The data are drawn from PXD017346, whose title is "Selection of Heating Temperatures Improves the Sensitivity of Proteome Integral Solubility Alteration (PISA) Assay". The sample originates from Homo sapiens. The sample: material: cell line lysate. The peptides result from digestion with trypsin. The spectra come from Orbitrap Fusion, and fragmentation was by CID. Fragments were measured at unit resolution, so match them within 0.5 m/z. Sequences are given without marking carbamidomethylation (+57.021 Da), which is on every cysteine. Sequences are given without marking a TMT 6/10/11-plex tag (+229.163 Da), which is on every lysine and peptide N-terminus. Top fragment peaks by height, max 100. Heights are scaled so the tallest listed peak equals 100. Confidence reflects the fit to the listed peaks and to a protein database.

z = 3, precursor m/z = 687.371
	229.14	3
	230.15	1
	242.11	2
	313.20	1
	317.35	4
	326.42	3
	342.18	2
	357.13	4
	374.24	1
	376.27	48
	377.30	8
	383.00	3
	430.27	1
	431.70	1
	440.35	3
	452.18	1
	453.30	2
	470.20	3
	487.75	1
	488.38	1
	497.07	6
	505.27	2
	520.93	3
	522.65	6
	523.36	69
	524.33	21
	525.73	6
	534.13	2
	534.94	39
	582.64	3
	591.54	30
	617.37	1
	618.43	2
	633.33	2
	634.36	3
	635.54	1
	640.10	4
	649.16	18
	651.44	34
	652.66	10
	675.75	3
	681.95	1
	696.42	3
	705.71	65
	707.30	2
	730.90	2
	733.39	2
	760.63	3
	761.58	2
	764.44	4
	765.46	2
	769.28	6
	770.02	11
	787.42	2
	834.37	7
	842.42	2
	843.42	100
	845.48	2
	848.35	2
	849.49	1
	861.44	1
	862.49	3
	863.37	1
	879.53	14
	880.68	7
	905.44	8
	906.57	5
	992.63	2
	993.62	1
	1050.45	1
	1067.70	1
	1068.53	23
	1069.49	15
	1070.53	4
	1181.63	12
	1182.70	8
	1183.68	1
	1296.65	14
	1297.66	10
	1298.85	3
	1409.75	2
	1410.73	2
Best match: LSSTDDGYIDLQFK 0.99
Modified residues: only the fixed ones
Molecular formula: C87[13C]8H148N18[15N]2O30
Monoisotopic mass: 2059.0879 Da
Share of listed intensity explained: 69%
Cleavages seen: 7 of 13
Observed mass: 2059.091 Da
Interpreted peaks: 326.42 y3++, 376.27 y1, 377.30 y1 isotope, 383.00 y4++, 440.35 y5++, 497.07 y6++, 505.27 y2-H2O, 523.36 y2, 524.33 y2 isotope, 525.73 b8-H2O++, 534.94 b8++, 591.54 b9++, 634.36 y3-NH3, 635.54 y3-NH3 isotope, 649.16 b10++, 651.44 y3, 696.42 b11-H2O++, 705.71 b11++, 764.44 y4, 765.46 y4 isotope, 862.49 y5-NH3, 863.37 y5-NH3 isotope, 879.53 y5, 880.68 y5 isotope, 905.44 b7, 906.57 b7 isotope, 1068.53 b8, 1069.49 b8 isotope, 1181.63 b9, 1182.70 b9 isotope, 1296.65 b10, 1297.66 b10 isotope, 1409.75 b11, 1410.73 b11 isotope